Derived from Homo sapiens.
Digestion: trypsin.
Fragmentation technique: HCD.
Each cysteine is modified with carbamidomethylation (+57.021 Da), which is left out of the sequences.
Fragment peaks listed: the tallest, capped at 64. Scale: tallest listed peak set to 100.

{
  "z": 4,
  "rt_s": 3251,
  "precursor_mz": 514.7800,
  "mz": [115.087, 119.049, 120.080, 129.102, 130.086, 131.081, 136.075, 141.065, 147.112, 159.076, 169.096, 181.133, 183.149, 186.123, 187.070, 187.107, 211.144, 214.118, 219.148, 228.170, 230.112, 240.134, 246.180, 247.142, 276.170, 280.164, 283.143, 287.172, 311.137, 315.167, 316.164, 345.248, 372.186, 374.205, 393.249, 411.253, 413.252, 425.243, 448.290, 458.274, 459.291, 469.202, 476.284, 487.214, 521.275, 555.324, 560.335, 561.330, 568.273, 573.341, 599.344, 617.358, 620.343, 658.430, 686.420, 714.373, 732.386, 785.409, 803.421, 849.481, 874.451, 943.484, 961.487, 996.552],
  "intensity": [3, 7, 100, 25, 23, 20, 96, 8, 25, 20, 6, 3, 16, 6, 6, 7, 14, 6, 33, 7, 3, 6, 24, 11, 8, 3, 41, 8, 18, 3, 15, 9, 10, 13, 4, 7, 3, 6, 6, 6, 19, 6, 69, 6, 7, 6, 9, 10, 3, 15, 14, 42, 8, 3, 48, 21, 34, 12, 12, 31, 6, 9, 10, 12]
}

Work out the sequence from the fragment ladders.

The 4+ precursor ion, m/z 514.7800, has neutral mass 2055.091 Da.

Take water plus a proton (19.018) as the start and read the y series from the C-terminus:
y1 147.112: +128.094 = K
y2 246.180: +99.068 = V
y3 345.248: +99.068 = V
y4 459.291: +114.043 = N
y5 560.335: +101.044 = T
y6 617.358: +57.023 = G
y7 732.386: +115.028 = D
y8 803.421: +71.035 = A
y9 874.451: +71.030 = A
y10 961.487: +87.036 = S
The whole peptide (MH+) lies 1094.61 above the last y ion, matching a gap (residues unknown)

b series read N-terminus first; origin at a proton (1.007):
b2 276.170: +275.163 = a mass that would fit F + K
b4 476.284: +200.114 = a mass that would fit L/I + S, or T + V
b5 573.341: +97.057 = P
b6 686.420: +113.079 = L/I
b7 849.481: +163.061 = Y
b8 996.552: +147.071 = F

Between the cleavages of b 996.552 and y 961.487, by the precursor mass: 99.07 = V

That gives <275.163><200.114>PLYFVSAADGTNVVK; these steps do not settle the rest. Each L may be isoleucine.

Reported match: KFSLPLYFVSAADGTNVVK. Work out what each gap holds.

275.163 Da is KF, whose residues add up to 275.163.
200.114 Da is SL, whose residues add up to 200.116.
Whole peptide: calculated 2055.104 Da, measured 2055.091.

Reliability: 99%
Fragment ions: [(147.112, "y_1"), (246.180, "y_2"), (345.248, "y_3"), (459.291, "y_4"), (560.335, "y_5"), (617.358, "y_6"), (732.386, "y_7"), (803.421, "y_8"), (874.451, "y_9"), (961.487, "y_10"), (276.170, "b_2"), (476.284, "b_4"), (573.341, "b_5"), (287.172, "b_5++"), (686.420, "b_6"), (849.481, "b_7"), (425.243, "b_7++"), (996.552, "b_8"), (129.102, "y_1-H2O"), (130.086, "y_1-NH3"), (228.170, "y_2-H2O"), (599.344, "y_6-H2O"), (714.373, "y_7-H2O"), (785.409, "y_8-H2O"), (943.484, "y_10-H2O"), (458.274, "b_4-H2O"), (555.324, "b_5-H2O"), (448.290, "a_4"), (658.430, "a_6"), (131.081, "int. SA-CO"), (141.065, "int. SA-H2O"), (159.076, "int. SA"), (169.096, "int. VS-H2O"), (183.149, "int. LP-CO"), (186.123, "int. NV-CO"), (187.070, "int. AD"), (187.107, "int. VS"), (211.144, "int. LP"), (214.118, "int. NV"), (219.148, "int. FV-CO"), (230.112, "int. SAA"), (247.142, "int. FV"), (283.143, "int. YF-CO"), (311.137, "int. YF"), (315.167, "int. TNV"), (372.186, "int. GTNV"), (374.205, "int. PLY"), (521.275, "int. PLYF"), (620.343, "int. PLYFV"), (120.080, "immonium F"), (136.075, "immonium Y")]